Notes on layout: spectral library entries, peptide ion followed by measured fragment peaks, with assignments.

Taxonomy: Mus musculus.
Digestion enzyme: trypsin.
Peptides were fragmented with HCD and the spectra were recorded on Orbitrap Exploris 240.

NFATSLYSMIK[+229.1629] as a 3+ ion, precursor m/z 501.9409
<pre>
[761.439,100]
[376.275,84] <y1>
[136.076,69] <immonium Y>
[489.360,62] <y2>
[547.344,38]
[120.081,33] <immonium F>
[707.431,23] <y4>
[234.123,21] <a2>
[400.275,21]
[620.400,19] <y3>
[230.170,17] <cleaved tag>
[262.118,15] <b2>
[201.123,12] <internal SL>
[333.155,12] <b3>
[473.328,12]
[646.412,10]
[301.207,8]
[143.081,8]
[191.085,7] <internal SM-CO>
[870.498,6] <y5>
[242.113,6]
[760.436,6]
[677.345,5]
[790.431,5]
[217.097,5]
[621.325,5]
[217.137,5]
[243.134,5]
[175.087,4]
[852.487,4] <y5-H2O>
[616.308,4] <b6-H2O>
[485.214,3]
[219.080,3] <internal SM>
[224.103,3]
[119.049,3]
[519.351,3]
[251.102,3] <internal YS>
[355.197,3]
[434.203,3] <b4>
[215.102,3]
[245.092,3] <b2-NH3>
[620.325,3]
[245.138,3]
[399.167,3]
[599.283,3]
[284.160,3]
[768.393,3]
[458.282,3]
[874.523,3]
[700.408,3]
[618.418,3]
[372.281,2]
[110.071,2]
[233.092,2] <internal YS-H2O>
[229.118,2]
[237.168,2]
[806.468,2]
[155.081,2]
[486.196,2]
[689.458,2]
[771.444,2]
[416.193,2] <b4-H2O>
[173.128,2] <internal SL-CO>
[316.129,2] <b3-NH3>
</pre>
Chance of being right: 0.99